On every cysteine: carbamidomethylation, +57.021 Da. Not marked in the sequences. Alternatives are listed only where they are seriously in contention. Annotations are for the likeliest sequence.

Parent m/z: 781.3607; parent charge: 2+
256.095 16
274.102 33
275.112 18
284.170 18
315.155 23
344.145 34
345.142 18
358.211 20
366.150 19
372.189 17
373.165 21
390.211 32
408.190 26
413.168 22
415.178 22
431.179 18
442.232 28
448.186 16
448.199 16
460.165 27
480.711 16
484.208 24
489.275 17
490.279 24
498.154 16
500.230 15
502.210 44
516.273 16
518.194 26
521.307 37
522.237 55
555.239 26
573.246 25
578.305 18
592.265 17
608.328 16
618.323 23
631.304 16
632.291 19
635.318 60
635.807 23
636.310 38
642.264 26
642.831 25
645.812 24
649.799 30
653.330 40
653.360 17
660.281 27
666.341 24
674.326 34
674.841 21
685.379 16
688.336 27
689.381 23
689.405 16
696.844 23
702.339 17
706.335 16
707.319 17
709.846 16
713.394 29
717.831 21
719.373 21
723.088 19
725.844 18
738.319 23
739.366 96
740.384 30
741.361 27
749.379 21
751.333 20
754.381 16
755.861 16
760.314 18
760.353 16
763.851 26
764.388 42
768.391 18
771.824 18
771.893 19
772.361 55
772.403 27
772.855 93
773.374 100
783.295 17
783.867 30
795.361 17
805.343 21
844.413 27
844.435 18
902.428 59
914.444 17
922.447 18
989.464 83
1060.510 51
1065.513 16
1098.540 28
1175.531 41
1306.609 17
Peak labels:
390.211  y3 +NTR
489.275  y4 +V
739.366  y6 +SY
902.428  y7 +Y
989.464  y8 +S
1060.510  y9 +A
1175.531  y10 +D
702.339  y12(2+) +DL
274.102  b3 +ASD
502.210  b5 +LD
573.246  b6 +A
660.281  b7 +S
635.318  y5-NH3
522.237  y9-NH3(2+)
635.807  y11-H2O(2+)
636.310  y11-NH3(2+)
256.095  b3-H2O
484.208  b5-H2O
555.239  b6-H2O
642.264  b7-H2O
805.343  b8-H2O
772.361  prec-H2O(2+)
772.855  prec-NH3(2+)
344.145  int(DLD)
415.178  int(DLDA)
Shortlist:
#1 ASDLDASYSYVNTR (99%)
Mods: none
Elemental formula: C66H100N18O26
Theoretical neutral mass: 1560.7056 Da
Matched intensity: 38%
Bonds covered: 9 of 13
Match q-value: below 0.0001
Order taken from the database: A1-S2, S9-Y10, N12-R14

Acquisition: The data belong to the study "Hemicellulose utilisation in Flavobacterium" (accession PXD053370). Sample organism: Flavobacterium sp. F52. Proteins were proteolysed with trypsin. Tandem mass spectra were obtained on Orbitrap Fusion.